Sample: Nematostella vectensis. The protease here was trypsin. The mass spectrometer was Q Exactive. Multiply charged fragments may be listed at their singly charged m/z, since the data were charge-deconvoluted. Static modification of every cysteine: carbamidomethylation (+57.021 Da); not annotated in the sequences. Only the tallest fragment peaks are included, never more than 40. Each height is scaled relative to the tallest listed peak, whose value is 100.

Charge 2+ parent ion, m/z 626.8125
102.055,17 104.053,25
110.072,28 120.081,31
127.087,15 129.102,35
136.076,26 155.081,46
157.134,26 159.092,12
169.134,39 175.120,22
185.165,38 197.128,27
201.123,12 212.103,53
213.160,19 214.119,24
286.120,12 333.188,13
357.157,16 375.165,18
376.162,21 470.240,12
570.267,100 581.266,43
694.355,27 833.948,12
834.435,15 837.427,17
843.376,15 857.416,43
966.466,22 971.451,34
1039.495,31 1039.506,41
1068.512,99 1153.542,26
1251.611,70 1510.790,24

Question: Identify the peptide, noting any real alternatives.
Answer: VNPVCLPPHGY - 0.99

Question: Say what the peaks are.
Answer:
570.267 → b5
1039.506 → y9
110.072 → immonium H
136.076 → immonium Y
1153.542 → y10
214.119 → b2
376.162 → y3
357.157 → internal PVC
843.376 → y7
470.240 → internal PVCL

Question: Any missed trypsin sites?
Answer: Zero.